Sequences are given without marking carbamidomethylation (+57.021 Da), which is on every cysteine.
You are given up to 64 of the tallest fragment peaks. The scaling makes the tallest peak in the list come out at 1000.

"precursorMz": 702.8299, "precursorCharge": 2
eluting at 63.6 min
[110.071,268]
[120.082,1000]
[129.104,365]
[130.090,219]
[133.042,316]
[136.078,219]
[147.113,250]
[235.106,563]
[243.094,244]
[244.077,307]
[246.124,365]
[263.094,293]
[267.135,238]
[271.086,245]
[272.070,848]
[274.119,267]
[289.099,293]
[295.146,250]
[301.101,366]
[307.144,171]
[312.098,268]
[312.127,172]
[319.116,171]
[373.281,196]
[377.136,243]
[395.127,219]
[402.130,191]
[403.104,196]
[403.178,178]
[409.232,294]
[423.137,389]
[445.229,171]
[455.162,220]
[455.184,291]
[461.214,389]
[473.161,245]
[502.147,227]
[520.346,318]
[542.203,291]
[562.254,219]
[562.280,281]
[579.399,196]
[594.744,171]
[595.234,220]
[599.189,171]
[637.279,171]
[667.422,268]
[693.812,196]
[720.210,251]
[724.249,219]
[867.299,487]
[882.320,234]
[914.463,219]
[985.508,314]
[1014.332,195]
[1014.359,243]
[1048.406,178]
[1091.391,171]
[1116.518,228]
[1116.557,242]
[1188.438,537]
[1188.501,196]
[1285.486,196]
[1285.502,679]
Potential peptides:
1) QCMASCFFLLK (confidence 0.99)
Modifications: only the fixed ones; Elemental formula: C62H97N15O16S3; Theoretical neutral mass: 1403.6400 Da; Cleavages seen: 7 of 10; Source protein: Intraflagellar transport protein 56 (Ift56, Q8BS45); Residues: 363-373; Residues the ladder does not order: Q1-C2, S5-C6
Peak annotations:
  120.08 immonium F
  129.10 y1-H2O
  133.04 immonium C(cam)
  147.11 y1
  271.09 b2-H2O
  272.07 b2-NH3
  289.10 b2
  373.28 y3
  402.13 b3-H2O
  403.10 b3-NH3
  473.16 b4-H2O
  520.35 y4
  542.20 SCFF internal
  667.42 y5
  693.81 parent-H2O^2
  867.30 b7-H2O
  914.46 y7
  985.51 y8
  1014.36 b8-H2O
  1116.56 y9

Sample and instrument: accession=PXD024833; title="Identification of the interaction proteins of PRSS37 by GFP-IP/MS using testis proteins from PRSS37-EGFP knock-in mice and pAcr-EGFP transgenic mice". Species: Mus musculus. Digested with trypsin. Note that the instrument was TripleTOF 5600.